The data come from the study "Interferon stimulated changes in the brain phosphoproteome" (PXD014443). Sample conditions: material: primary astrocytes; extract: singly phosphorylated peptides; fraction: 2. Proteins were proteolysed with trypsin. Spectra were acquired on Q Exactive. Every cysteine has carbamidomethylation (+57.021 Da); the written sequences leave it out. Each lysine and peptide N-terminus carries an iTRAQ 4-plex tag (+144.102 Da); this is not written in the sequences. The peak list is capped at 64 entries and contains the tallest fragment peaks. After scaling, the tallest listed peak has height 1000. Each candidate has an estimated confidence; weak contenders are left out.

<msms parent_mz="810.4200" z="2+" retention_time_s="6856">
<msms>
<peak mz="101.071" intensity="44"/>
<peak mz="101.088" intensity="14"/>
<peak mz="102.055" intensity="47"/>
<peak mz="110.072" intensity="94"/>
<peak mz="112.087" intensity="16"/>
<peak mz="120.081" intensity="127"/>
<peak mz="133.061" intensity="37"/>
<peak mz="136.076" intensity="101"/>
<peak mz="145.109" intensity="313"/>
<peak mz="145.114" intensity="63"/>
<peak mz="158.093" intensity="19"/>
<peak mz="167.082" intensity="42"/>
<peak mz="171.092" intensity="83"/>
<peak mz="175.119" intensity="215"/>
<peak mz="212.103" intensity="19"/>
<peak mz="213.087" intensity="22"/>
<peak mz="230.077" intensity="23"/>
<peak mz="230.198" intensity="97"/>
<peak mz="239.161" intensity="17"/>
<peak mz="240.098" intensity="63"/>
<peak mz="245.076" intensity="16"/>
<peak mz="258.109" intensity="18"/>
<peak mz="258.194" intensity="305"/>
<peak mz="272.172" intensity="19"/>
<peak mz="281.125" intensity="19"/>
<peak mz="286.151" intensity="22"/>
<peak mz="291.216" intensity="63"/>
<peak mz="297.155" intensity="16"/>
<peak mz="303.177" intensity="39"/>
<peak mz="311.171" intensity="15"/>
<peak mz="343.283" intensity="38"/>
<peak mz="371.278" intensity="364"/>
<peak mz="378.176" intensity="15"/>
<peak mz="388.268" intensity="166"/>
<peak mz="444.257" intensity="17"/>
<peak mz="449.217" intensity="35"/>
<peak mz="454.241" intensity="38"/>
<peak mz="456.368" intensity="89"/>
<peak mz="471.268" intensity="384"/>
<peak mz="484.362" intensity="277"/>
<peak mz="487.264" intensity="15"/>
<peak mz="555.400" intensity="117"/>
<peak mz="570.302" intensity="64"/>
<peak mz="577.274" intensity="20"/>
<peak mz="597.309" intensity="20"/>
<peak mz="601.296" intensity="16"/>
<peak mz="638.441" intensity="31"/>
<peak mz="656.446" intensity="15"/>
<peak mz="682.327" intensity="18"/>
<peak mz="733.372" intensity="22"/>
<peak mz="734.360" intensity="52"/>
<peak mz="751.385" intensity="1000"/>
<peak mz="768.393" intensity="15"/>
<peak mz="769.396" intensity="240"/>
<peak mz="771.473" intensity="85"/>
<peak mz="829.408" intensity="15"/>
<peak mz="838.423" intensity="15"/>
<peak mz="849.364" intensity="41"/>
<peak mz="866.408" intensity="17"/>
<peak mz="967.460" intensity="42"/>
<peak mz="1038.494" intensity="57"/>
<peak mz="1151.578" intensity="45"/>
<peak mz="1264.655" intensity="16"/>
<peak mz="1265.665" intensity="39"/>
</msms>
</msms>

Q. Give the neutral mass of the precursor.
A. Neutral mass: 1618.825 Da; formula: (m/z − 1.00728) × 2.

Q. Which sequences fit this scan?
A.
* LLLATDPGGS(ph)PAQR (prob. 0.99)

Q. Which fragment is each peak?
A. 175.119 = y1+ +R | 303.177 = y2+ +Q | 471.268 = y4+ +PA | 849.364 = y8+ | 258.194 = b1+ +L | 371.278 = b2+ +L | 484.362 = b3+ +L | 555.400 = b4+ +A | 656.446 = b5+ +T | 771.473 = b6+ +D | 158.093 = y1-NH3+ | 286.151 = y2-NH3+ | 454.241 = y4-NH3+ | 597.309 = y6-H3PO4+ | 751.385 = y8-H3PO4+ | 866.408 = y9-H3PO4+ | 967.460 = y10-H3PO4+ | 1038.494 = y11-H3PO4+ | 1151.578 = y12-H3PO4+ | 1264.655 = y13-H3PO4+ | 638.441 = b5-H2O+ | 230.198 = a1+ | 343.283 = a2+ | 456.368 = a3+ | 212.103 = int PGG | 213.087 = int DP | 297.155 = int PAQ | 101.071 = Q immonium | 112.087 = R-NH3 immonium | 145.109 = cleaved tag

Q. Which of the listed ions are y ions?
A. y1, y2, y4 and y8.

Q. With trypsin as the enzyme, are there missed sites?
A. Count: 0.